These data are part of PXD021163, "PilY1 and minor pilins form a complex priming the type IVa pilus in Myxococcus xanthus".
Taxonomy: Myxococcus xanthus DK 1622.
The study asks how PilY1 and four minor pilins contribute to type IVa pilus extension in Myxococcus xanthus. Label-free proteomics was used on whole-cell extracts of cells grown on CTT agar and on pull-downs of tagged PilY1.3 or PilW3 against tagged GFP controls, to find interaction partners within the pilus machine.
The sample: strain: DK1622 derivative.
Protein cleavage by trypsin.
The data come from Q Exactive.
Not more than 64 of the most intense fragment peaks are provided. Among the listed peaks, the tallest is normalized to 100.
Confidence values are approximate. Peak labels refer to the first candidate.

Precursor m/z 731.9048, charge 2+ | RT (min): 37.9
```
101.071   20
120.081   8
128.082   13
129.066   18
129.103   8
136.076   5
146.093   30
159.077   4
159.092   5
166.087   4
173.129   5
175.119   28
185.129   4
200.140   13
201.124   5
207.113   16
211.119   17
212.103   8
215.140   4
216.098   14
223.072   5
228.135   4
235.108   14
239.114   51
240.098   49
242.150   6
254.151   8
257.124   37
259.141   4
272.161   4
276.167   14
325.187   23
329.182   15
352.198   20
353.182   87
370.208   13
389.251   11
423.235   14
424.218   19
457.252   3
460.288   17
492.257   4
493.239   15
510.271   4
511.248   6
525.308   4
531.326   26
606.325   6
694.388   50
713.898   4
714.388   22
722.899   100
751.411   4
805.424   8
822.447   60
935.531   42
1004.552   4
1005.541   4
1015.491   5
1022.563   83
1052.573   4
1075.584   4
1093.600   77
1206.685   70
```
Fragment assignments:
722.899: p-H2O++
353.182: b3-NH3+
1022.563: y9+
1093.600: y10+
1206.685: y11+
822.447: y7+
239.114: b2-H2O+
694.388: y6+
240.098: b2-NH3+
935.531: y8+
257.124: b2+
175.119: y1+
531.326: y5+
352.198: b3-H2O+
101.071: a1+
424.218: b4-NH3+
460.288: y4+
207.113: internal-YA-CO
329.182: internal-SLQ
235.108: internal-YA
276.167: y2+
423.235: b4-H2O+
370.208: b3+
389.251: y3+
254.151: internal-LAS-H2O
805.424: y7-NH3+
242.150: internal-QL
511.248: b5-NH3+
136.076: imm(Y)
201.124: internal-SL
173.129: internal-SL-CO
185.129: internal-LA
1005.541: y9-NH3+
272.161: internal-LAS
215.140: internal-LT
259.141: y2-NH3+
751.411: b7-H2O+
1004.552: y9-H2O+
1075.584: y10-H2O+
159.077: internal-AS
510.271: b5-H2O+
Possible identities:
1. QQLASLQYAALTR (confidence 99%)
Elemental formula: C64H107N19O20
Monoisotopic mass: 1461.7940 Da
Matched intensity: 81%
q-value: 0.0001
From protein: Lipoprotein (MXAN_6709, Q1CXP7)
Residues whose order the peaks leave open: none